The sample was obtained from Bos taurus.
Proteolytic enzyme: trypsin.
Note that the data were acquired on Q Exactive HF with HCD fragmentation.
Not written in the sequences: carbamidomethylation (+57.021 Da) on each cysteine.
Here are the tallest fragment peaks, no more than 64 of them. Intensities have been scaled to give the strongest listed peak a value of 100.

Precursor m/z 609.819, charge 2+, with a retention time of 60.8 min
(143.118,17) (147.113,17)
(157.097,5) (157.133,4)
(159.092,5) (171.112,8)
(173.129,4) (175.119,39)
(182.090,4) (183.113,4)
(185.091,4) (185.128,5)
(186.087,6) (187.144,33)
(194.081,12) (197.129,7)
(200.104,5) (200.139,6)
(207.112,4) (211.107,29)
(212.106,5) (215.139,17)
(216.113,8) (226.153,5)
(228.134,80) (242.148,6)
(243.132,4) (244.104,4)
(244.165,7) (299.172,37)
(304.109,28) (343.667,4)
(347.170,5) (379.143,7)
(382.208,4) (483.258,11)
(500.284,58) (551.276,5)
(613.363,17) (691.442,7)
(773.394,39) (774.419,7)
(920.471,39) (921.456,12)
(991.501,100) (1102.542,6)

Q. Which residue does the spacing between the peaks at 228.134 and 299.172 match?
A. Peak-to-peak difference 71.038; matches alanine (A), residue mass 71.037.

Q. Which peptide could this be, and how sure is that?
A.
#1 VQAFCIPLDR - 99%

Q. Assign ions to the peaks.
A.
175.119 y(1)
200.104 QA internal
200.139 a(2)
211.107 b(2)-NH3
228.134 b(2)
299.172 b(3)
347.170 QAF internal
379.143 AFC internal
483.258 y(4)-NH3
500.284 y(4)
551.276 y(9)-H2O^2+
613.363 y(5)
773.394 y(6)
920.471 y(7)
991.501 y(8)
1102.542 y(9)-NH3

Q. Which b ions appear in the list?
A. b2 and b3.